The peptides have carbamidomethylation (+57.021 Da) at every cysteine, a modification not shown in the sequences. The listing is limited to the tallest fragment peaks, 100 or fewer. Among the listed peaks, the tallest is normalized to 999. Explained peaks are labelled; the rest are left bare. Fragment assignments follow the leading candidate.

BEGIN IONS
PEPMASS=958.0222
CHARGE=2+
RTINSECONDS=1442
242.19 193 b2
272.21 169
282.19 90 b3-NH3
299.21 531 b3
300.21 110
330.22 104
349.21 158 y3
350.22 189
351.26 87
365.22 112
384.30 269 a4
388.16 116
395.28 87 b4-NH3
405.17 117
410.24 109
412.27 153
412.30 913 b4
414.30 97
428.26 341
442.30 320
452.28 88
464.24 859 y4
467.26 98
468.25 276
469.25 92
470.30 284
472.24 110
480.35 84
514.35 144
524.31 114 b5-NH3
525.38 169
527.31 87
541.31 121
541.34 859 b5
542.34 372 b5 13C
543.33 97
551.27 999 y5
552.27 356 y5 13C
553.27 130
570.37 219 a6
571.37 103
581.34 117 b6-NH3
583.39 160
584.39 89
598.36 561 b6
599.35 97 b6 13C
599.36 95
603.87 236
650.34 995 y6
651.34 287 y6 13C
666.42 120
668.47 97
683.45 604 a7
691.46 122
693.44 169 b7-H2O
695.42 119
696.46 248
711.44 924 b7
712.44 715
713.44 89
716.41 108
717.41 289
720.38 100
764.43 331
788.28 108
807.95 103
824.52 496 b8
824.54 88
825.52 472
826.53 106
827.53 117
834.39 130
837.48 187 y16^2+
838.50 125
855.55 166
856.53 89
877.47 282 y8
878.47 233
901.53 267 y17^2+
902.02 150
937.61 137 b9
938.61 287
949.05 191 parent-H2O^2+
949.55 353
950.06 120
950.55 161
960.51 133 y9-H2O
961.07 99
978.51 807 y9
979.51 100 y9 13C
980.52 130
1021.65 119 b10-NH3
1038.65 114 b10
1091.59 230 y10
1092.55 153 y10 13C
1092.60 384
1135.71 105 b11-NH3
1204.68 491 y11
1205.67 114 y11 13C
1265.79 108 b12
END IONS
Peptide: IQGLEGIILTNIVSN[+0.9840]SDK (90%)
Modified residues: deamidation on N15; Formula: C83H143N21O30; Precursor error: -0.6 ppm; Intensity explained: 57%; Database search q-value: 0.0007; Species: Saccharomyces cerevisiae

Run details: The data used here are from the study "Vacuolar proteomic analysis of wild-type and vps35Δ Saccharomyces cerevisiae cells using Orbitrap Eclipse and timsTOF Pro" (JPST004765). The material is from Saccharomyces cerevisiae. Recorded for this sample: strain: BY4741; material: isolated vacuoles; genotype: vps35 deletion; time: stationary phase. Peptides were generated by digestion with trypsin. Fragment masses are of low resolution, good to about 0.5 m/z.